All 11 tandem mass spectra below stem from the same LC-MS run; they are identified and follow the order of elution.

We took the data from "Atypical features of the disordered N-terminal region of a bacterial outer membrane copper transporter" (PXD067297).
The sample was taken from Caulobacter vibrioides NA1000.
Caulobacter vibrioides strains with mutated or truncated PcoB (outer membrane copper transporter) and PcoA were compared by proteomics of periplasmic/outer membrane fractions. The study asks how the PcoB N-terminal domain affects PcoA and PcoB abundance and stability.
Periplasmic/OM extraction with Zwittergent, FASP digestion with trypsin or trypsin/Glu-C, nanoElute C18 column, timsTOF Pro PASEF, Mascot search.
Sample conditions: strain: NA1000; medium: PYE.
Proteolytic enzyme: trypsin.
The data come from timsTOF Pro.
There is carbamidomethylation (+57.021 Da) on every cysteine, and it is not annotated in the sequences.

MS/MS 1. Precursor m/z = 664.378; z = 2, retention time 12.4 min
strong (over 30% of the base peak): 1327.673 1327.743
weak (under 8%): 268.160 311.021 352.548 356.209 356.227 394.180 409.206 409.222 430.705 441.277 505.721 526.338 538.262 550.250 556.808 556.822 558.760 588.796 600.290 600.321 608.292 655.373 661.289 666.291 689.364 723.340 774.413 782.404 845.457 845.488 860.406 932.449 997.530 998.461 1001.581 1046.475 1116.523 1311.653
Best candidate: KSPAVALSGGERR - probable
Elemental formula: C55H98N20O18
Calculated monoisotopic mass: 1326.7368 Da
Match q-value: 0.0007
Residues the ladder does not order: P3-V5, L7-E11
Assignments: y7 at 774.413 | y8 at 845.457 | y11 2+ at 556.808 | y12 2+ at 600.321 | b11 at 997.530 | precursor-H2O 2+ at 655.373 | precursor at 1327.743

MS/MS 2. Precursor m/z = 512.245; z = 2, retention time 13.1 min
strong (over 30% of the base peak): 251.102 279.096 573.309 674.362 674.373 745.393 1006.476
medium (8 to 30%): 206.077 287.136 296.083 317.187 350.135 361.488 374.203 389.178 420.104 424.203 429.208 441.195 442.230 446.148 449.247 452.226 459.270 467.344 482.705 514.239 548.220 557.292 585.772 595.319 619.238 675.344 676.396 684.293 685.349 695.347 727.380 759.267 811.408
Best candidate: DYATNAAAAR - probable
Elemental formula: C42H66N14O16
Calculated monoisotopic mass: 1022.4781 Da
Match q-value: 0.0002
Residues the ladder does not order: D1-Y2, A6-R10
Assignments: y5 at 459.270 | y6 at 573.309 | y7 at 674.362 | y8 at 745.393 | b2 at 279.096 | b3 at 350.135 | y8-H2O at 727.380 | b6-NH3 at 619.238 | a2 at 251.102 | int. ATN at 287.136

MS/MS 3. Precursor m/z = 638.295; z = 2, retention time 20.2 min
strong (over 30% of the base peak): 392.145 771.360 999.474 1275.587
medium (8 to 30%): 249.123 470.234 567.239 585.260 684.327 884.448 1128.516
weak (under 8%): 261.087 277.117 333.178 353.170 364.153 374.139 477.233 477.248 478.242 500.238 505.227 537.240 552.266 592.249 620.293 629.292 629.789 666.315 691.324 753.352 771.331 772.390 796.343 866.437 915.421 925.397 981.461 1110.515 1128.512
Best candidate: FEDLSVDHEGK - secure
Elemental formula: C55H82N14O21
Calculated monoisotopic mass: 1274.5779 Da
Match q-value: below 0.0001
Residues the ladder does not order: E9-K11
Assignments: y3 at 333.178 | y4 at 470.234 | y5 at 585.260 | y6 at 684.327 | y7 at 771.360 | y8 at 884.448 | y9 at 999.474 | y9 2+ at 500.238 | y10 at 1128.516 | b2 at 277.117 | b3 at 392.145 | b4 at 505.227 | b6 at 691.324 | y6-H2O at 666.315 | y7-H2O at 753.352 | y8-H2O at 866.437 | y9-H2O at 981.461 | b8-H2O at 925.397 | a2 at 249.123 | a3 at 364.153 | a4 at 477.233 | precursor-H2O 2+ at 629.292 | precursor at 1275.587 | precursor-H2O 2+ isotope at 629.789

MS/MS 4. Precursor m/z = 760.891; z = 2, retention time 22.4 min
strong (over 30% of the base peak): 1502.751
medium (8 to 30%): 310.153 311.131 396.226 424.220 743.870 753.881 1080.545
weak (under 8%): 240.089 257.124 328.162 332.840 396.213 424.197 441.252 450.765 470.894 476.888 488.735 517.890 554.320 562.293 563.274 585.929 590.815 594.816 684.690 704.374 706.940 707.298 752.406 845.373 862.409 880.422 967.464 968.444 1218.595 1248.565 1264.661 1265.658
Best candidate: QQAIISSMTKEER - probable
Elemental formula: C62H109N19O23S
Calculated monoisotopic mass: 1519.7664 Da
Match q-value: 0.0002
Residues the ladder does not order: S7-R13
Assignments: y7 at 880.422 | y8 at 967.464 | y9 at 1080.545 | y11 at 1264.661 | b2 at 257.124 | b3 at 328.162 | b4 at 441.252 | b5 at 554.320 | y7-H2O at 862.409 | b3-H2O at 310.153 | b3-NH3 at 311.131 | b4-NH3 at 424.220 | y11 isotope at 1265.658

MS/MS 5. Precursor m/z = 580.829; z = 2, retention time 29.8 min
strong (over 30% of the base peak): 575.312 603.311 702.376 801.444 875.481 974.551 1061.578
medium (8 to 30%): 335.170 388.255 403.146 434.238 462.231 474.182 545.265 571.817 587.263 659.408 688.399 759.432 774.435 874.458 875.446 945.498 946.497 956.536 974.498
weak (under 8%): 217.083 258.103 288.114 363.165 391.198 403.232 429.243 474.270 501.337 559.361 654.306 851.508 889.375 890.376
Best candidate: VSVTDTGIGIAK - secure
Elemental formula: C50H89N13O18
Calculated monoisotopic mass: 1159.6449 Da
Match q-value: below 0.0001
Residues the ladder does not order: T6-G7, G9-K12
Assignments: y4 at 388.255 | y5 at 501.337 | y7 at 659.408 | y8 at 774.435 | y9 at 875.481 | y10 at 974.551 | y11 at 1061.578 | y9-H2O 2+ at 429.243 | y10-H2O at 956.536 | precursor-H2O 2+ at 571.817
Likely co-fragmented peptide: TDADALLDTAR (2+, m/z 581.29): b2 at 217.083 | b4 at 403.146 | y4 at 462.231 | b5 at 474.182 | y5 at 575.312 | b6 at 587.263 | y6 at 688.399 | y7 at 759.432 | y8 at 874.458 | y9 at 945.498

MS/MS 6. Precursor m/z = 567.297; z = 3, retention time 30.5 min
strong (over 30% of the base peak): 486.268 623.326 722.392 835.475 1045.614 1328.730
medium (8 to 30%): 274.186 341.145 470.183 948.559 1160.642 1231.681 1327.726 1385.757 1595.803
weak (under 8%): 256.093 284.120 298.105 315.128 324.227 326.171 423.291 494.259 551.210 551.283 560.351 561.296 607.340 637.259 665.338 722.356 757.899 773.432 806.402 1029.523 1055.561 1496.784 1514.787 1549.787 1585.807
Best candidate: NAEGPADPIIVHPDVR - secure
Elemental formula: C74H118N22O24
Calculated monoisotopic mass: 1698.8689 Da
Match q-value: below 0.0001
Residues the ladder does not order: P13-D14, V15-R16
Assignments: y2 at 274.186 | y4 at 486.268 | y5 at 623.326 | y6 at 722.392 | y7 at 835.475 | y8 at 948.559 | y9 at 1045.614 | y10 at 1160.642 | y11 at 1231.681 | y12 at 1328.730 | y13 at 1385.757 | y14 at 1514.787 | y14 2+ at 757.899 | y15 at 1585.807 | b3 at 315.128 | y11-H2O 2+ at 607.340 | y14-H2O at 1496.784 | b3-NH3 at 298.105 | b7-H2O at 637.259 | precursor-H2O 3+ at 561.296 | int. PII at 324.227 | int. DPI at 326.171 | int. GPAD at 341.145 | int. PADPI at 494.259 | int. PIIVH at 560.351

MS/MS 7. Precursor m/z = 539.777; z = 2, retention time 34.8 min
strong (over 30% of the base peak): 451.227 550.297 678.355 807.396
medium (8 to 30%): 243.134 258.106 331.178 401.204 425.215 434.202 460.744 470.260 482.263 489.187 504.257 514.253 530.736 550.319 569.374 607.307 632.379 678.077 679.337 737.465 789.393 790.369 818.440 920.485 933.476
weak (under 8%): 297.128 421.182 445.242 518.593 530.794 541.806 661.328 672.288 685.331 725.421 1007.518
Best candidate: ASLEQVFER - secure
Elemental formula: C47H75N13O16
Calculated monoisotopic mass: 1077.5455 Da
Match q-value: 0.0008
Residues the ladder does not order: F7-R9
Assignments: y3 at 451.227 | y4 at 550.297 | y5 at 678.355 | y6 at 807.396 | y7 at 920.485 | y7 2+ at 460.744 | y8 at 1007.518 | y8 2+ at 504.257 | b4 at 401.204 | y3-NH3 at 434.202 | y5-NH3 at 661.328 | y6-H2O at 789.393 | y6-NH3 at 790.369 | int. LE at 243.134 | int. EQ at 258.106 | int. LEQV at 470.260

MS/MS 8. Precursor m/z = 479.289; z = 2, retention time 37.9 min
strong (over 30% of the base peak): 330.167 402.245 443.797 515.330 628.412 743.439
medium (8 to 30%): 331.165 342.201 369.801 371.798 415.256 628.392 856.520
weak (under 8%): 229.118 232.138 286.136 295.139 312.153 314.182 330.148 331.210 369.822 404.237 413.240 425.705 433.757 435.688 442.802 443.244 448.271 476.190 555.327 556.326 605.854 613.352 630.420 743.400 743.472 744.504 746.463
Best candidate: TLDLIAVGR - secure
Elemental formula: C42H76N12O13
Calculated monoisotopic mass: 956.5655 Da
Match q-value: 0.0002
Residues the ladder does not order: G8-R9
Assignments: y2 at 232.138 | y3 at 331.210 | y4 at 402.245 | y5 at 515.330 | y6 at 628.412 | y7 at 743.439 | y8 at 856.520 | b3 at 330.167 | b4 at 443.244 | b5 at 556.326 | y3-NH3 at 314.182 | b3-H2O at 312.153 | a4 at 415.256 | int. LD at 229.118 | int. LDL at 342.201 | int. DLIA at 413.240

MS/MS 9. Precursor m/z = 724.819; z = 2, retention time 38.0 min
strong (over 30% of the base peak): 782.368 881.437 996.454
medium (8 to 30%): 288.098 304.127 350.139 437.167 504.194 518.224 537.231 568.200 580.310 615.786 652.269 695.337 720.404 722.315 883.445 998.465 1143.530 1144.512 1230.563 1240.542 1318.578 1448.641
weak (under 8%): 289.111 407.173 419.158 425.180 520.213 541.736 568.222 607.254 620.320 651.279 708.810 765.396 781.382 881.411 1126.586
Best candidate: MSSFDVSDYREI - secure
Elemental formula: C62H93N15O23S
Calculated monoisotopic mass: 1447.6289 Da
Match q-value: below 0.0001
Residues the ladder does not order: M1-S2, F4-D5, Y9-I12
Assignments: y4 at 580.310 | y5 at 695.337 | y6 at 782.368 | y7 at 881.437 | y9 at 1143.530 | y10 at 1230.563 | y10 2+ at 615.786 | b3-H2O at 288.098 | precursor at 1448.641 | int. SSFD at 437.167

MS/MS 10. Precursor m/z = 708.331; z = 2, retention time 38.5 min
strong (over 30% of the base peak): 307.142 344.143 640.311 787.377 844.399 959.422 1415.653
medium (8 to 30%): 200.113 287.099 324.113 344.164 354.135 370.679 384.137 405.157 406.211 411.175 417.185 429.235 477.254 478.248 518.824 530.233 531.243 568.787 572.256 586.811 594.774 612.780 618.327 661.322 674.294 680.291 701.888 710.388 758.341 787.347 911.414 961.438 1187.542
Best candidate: LDDLDGFYAVCK - secure
Elemental formula: C63H94N14O21S
Calculated monoisotopic mass: 1414.6439 Da
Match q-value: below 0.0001
Residues the ladder does not order: L1-D2, Y8-A9, C11-K12
Assignments: y2 at 307.142 | y3 at 406.211 | y5 at 640.311 | y6 at 787.377 | y7 at 844.399 | y8 at 959.422 | y10 at 1187.542 | b3 at 344.143 | b5 at 572.256 | b7-H2O at 758.341 | precursor at 1415.653

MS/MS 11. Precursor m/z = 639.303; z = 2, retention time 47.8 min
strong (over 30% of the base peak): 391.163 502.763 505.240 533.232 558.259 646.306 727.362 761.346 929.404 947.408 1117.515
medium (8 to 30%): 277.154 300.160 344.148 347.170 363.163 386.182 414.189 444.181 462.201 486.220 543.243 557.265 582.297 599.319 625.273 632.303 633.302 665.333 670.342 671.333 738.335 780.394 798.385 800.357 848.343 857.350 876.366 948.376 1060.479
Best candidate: ADGFAAVEDAIGAA - secure
Elemental formula: C55H84N14O21
Calculated monoisotopic mass: 1276.5935 Da
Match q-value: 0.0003
Residues the ladder does not order: A1-F4
Assignments: y7 at 646.306 | b4 at 391.163 | b5 at 462.201 | b6 at 533.232 | b7 at 632.303 | b8 at 761.346 | b9 at 876.366 | b10 at 947.408 | b11 at 1060.479 | b12 at 1117.515 | y8-H2O at 727.362 | y9-H2O at 798.385 | b5-H2O at 444.181 | b10-H2O at 929.404 | a4 at 363.163 | a6 at 505.240 | int. VED at 344.148 | int. GFAA at 347.170